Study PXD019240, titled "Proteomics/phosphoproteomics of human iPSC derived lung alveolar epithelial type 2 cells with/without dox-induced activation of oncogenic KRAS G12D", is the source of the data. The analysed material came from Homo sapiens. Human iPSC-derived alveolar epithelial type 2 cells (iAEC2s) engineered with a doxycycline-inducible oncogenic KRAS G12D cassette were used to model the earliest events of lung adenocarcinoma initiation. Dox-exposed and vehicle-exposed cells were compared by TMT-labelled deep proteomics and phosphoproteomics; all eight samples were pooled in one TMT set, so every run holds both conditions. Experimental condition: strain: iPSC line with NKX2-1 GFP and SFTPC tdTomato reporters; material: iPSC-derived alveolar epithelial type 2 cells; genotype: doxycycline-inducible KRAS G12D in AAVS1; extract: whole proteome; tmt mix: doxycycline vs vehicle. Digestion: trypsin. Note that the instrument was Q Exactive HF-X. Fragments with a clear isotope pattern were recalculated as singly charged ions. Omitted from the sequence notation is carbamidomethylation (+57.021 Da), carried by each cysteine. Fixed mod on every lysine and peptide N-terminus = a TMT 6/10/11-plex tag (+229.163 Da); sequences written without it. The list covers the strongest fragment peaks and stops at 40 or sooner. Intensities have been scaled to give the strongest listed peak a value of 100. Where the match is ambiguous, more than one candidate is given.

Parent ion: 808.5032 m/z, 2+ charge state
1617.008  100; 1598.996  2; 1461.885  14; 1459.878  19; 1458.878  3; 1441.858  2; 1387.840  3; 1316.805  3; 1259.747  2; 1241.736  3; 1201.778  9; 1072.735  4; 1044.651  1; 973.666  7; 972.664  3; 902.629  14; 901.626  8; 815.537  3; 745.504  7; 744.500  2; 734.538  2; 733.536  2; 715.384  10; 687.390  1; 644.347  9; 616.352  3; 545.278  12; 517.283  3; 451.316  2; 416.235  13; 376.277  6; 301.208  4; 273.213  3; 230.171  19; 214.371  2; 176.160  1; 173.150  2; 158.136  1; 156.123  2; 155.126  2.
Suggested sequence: ADEVAPAKK
Confidence: 99%
Mods: only the fixed ones
Molecular formula: C64[13C]12H129N14[15N]3O20
Mass error: +0.3 ppm
Bond coverage: 7 of 8
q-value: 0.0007
Organism: Homo sapiens
Neutral mass: 1614.992 Da
Labelled peaks:
mz,ion
376.277,y(1)
733.536,y(2)
901.626,y(4)
451.316,y(4) 2+
972.664,y(5)
301.208,b(1)
416.235,b(2)
545.278,b(3)
644.347,b(4)
715.384,b(5)
273.213,a(1)
517.283,a(3)
616.352,a(4)
687.390,a(5)
230.171,cleaved tag